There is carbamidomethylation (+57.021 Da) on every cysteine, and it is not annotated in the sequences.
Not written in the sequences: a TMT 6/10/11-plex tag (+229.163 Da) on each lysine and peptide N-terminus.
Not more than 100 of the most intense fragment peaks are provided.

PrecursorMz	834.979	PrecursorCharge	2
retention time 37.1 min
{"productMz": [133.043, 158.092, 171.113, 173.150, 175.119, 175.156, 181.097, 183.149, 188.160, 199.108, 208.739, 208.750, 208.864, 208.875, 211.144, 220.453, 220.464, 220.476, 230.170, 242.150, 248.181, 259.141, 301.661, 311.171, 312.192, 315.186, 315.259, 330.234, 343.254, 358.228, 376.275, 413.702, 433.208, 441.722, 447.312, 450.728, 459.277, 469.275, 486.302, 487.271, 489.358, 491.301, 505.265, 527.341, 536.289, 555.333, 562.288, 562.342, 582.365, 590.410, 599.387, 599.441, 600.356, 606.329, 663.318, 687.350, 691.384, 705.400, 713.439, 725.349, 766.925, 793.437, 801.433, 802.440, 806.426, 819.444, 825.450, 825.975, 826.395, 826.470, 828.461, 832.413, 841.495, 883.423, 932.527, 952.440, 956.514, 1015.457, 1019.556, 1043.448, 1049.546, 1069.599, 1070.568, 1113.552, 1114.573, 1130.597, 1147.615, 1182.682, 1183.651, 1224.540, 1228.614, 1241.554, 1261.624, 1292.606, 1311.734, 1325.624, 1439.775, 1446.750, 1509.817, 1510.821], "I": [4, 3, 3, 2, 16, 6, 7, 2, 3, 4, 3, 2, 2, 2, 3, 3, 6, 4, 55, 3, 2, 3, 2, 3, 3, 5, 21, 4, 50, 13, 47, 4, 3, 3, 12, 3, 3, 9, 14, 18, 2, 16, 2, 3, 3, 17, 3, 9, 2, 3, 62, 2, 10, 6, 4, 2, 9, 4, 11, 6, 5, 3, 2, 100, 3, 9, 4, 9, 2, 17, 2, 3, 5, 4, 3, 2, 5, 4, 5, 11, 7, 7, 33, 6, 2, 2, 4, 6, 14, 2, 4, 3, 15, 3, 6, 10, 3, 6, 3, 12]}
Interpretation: QEIIQNDLPLTR (0.99)
Mods: only the fixed ones
Share of listed intensity explained: 38%
Backbone bonds with an ion: 8 of 11
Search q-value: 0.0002
Order taken from the database: N6-D7, P9-T11
Peak annotations:
m/z 599.387: y5
m/z 230.170: tag ion
m/z 1070.568: b7
m/z 487.271: b2
m/z 826.470: precursor-17^2
m/z 175.119: y1
m/z 486.302: y4
m/z 1183.651: b8
m/z 358.228: b1
m/z 713.439: b4
m/z 600.356: b3
m/z 825.975: precursor-18^2
m/z 469.275: y4-17
m/z 1069.599: y9
m/z 1311.734: y11
m/z 1182.682: y10
m/z 841.495: b5
m/z 956.514: y8
m/z 330.234: a1
m/z 459.277: a2
m/z 312.192: PLT internal
m/z 259.141: y2-17
m/z 158.092: y1-17
m/z 828.461: y7
m/z 582.365: y5-17
Further peaks fit a co-eluting peptide: SGMGYTGCPTIQSLQEDAK (3+), giving y1 376.275, y2 447.312, b3 505.265, b4 562.288, y3 562.342, y4 691.384, b5 725.349, y5 819.444, b6 826.395, b7 883.423, y6 932.527, y7 1019.556, b8 1043.448, y8 1147.615, b10 1241.554

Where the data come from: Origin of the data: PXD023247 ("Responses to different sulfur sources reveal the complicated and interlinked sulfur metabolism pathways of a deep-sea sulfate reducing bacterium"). Taxonomy: Oceanidesulfovibrio marinus. Recorded for this sample: run type: fraction series; strain: CS1; material: cells. Cleavage enzyme: trypsin. Data were collected with HCD fragmentation on Q Exactive Plus.